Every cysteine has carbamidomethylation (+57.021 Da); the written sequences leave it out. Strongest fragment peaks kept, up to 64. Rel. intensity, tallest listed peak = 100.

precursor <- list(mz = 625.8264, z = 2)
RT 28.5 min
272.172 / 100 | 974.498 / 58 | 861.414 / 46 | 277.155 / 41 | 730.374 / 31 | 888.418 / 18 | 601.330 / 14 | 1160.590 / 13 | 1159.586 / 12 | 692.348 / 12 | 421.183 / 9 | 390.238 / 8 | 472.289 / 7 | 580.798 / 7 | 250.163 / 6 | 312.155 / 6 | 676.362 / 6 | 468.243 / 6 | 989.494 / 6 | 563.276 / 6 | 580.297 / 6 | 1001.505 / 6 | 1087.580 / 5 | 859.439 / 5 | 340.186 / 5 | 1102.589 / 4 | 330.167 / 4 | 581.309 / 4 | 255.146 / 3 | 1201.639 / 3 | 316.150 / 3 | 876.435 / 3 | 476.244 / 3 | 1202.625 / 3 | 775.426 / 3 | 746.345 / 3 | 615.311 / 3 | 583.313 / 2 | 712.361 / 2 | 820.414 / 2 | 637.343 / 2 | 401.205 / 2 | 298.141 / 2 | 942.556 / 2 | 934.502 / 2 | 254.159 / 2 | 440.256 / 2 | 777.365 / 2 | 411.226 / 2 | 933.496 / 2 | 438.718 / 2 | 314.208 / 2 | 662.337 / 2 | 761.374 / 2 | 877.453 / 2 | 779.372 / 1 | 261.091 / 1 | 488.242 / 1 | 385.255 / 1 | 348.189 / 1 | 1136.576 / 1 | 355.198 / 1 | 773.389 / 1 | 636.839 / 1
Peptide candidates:
  YLLMEESIRP [confident]
Formula: C56H91N13O17S
Monoisotopic mass: 1249.6377 Da
Precursor error: +0.5 ppm
Matched intensity: 63%
Protein match: Outer membrane protein beta-barrel domain-containing protein (MXAN_2466, Q1D9I7)
Position in protein: 156-165
Species: Myxococcus xanthus
Neutral mass: 1249.638 Da
Stretches of unproven order: R9-P10
Explained peaks: 272.172 [y2+], 385.255 [y3+], 472.289 [y4+], 601.330 [y5+], 730.374 [y6+], 861.414 [y7+], 974.498 [y8+], 1087.580 [y9+], 277.155 [b2+], 390.238 [b3+], 779.372 [b6+], 255.146 [y2-NH3+], 712.361 [y6-H2O+], 261.091 [int. ME], 312.155 [int. ESI-H2O], 330.167 [int. ESI]

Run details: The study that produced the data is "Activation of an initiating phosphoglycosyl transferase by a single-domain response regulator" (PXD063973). Sample species: Myxococcus xanthus DK 1622. Conditions of this sample: strain: DK1622 background; material: cells. Enzyme: trypsin. The instrument was Orbitrap Exploris 480, and the fragmentation method was HCD.